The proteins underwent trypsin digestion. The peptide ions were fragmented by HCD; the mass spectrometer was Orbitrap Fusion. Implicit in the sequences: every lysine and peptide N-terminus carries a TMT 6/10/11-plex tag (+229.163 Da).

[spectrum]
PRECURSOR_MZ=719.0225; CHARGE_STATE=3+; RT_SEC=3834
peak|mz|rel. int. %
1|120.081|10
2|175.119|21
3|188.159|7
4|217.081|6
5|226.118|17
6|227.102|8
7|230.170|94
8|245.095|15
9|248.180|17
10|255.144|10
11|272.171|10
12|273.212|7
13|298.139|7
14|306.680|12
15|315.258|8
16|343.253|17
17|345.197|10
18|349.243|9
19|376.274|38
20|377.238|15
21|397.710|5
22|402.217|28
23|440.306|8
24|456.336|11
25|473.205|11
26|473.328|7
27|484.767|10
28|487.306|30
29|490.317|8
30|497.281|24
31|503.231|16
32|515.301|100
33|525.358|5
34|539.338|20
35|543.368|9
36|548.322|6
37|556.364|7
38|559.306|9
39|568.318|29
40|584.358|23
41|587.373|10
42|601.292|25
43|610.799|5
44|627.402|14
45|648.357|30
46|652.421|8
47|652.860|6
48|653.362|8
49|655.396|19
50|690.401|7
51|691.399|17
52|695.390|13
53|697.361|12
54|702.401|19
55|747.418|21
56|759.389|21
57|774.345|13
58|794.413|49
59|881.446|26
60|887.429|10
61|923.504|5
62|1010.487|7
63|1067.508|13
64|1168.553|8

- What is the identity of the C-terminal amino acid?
  Arginine, i.e. R.

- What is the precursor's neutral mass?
  2154.046 Da, the result of (m/z minus 1.00728) times 3.

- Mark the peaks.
  - y1, 175.119
- y2, 272.171
- y4, 497.281
- y5, 568.318
- y6, 697.361
- y7, 794.413
- y7²⁺, 397.710
- y8, 881.446
- y9, 1010.487
- y10, 1067.508
- y11, 1168.553
- b1, 345.197
- b2, 402.217
- b3, 515.301
- b5, 759.389
- y2-NH3, 255.144
- b5-CH4SO, 695.390
- b7-CH4SO, 923.504
- a3, 487.306
- int(PEA), 298.139
- int(PM[Oxidation]LD), 473.205
- cleaved tag, 230.170

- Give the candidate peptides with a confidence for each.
    DGIPM[Oxidation]LDTGESPEAPQPR - 99%

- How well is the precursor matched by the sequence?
  Against the calculated m/z of 719.0228, the error is -0.4 ppm.

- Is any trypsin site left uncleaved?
  Zero.

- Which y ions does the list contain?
  y1, y2, y4, y5, y6, y7, y8, y9, y10 and y11.

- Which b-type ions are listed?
  b1, b2, b3 and b5.